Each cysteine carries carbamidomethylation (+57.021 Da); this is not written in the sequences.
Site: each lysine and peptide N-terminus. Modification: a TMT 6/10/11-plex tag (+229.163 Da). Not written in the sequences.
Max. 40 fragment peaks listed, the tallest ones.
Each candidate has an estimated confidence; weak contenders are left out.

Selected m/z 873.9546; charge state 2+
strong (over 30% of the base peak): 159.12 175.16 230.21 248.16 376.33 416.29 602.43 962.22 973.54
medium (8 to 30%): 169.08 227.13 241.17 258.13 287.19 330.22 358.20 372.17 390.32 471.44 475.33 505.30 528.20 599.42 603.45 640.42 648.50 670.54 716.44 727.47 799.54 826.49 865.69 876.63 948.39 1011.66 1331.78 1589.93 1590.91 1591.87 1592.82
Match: GALGAAEGCSLDGLAR, secure
Theoretical neutral mass: 1745.8933 Da; Precursor mass error: +0.8 ppm; Matched intensity: 27%; Bonds covered: 8 of 15; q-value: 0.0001; Taxon: Homo sapiens; Observed mass: 1745.895 Da
Assigned peaks: {"416.29": "y4", "175.16": "y1", "330.22": "a2", "948.39": "y9", "358.20": "b2", "599.42": "b5", "1331.78": "b12", "287.19": "b1", "670.54": "b6", "799.54": "b7", "471.44": "b3"}

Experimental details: The sample derives from Homo sapiens. Digested with trypsin. The measurements used Orbitrap Fusion as the mass spectrometer and HCD for fragmentation. Low-resolution MS/MS; allow 0.5 m/z on fragment masses.